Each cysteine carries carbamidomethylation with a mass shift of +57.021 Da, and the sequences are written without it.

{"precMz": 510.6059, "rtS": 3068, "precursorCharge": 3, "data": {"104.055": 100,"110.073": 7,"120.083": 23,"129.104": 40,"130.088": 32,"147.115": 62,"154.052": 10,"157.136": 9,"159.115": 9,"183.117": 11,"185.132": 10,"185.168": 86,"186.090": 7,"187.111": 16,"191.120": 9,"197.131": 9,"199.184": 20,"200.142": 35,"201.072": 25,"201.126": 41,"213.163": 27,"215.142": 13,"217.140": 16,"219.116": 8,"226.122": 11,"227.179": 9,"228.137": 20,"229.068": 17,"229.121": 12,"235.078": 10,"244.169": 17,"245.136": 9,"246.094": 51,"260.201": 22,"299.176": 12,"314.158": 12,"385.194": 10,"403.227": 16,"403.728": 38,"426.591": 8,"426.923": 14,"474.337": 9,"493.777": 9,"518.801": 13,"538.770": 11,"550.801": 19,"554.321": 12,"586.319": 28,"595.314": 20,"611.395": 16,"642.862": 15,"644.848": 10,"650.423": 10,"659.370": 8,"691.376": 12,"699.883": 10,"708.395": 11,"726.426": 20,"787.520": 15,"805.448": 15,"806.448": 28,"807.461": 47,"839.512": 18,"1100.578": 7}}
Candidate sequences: {"MNLANM(+15.99)IDHTLLK": "99%"}
Chemical formula: C65H112N18O20S2 | Mass error: +14.2 ppm | Cleavages seen: 11 of 12 | From protein: Deoxyribose-phosphate aldolase (deoC, A0A1D2K9D2) | Position in protein: 1-13 | Species: Brochothrix thermosphacta
Ion assignments: {"147.115": "y1", "260.201": "y2", "474.337": "y4", "611.395": "y5", "726.426": "y6", "839.512": "y7", "493.777": "y8^2+", "550.801": "y9^2+", "586.319": "y10^2+", "642.862": "y11^2+", "699.883": "y12^2+", "246.094": "b2", "129.104": "y1-H2O", "130.088": "y1-NH3", "518.801": "y9-CH4SO^2+", "554.321": "y10-CH4SO^2+", "691.376": "y12-NH3^2+", "229.068": "b2-NH3", "299.176": "internal-NLA", "104.055": "imm M", "110.073": "imm H"}

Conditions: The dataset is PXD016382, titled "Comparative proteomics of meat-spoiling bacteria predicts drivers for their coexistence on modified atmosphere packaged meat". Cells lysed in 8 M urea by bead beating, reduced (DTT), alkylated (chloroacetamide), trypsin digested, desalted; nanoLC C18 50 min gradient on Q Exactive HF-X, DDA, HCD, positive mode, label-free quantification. Experimental condition: material: bacterial cells; medium: meat simulation medium; time: exponential growth phase. Digestion enzyme: trypsin. Fragment spectra were generated by HCD and measured on Q Exactive HF-X.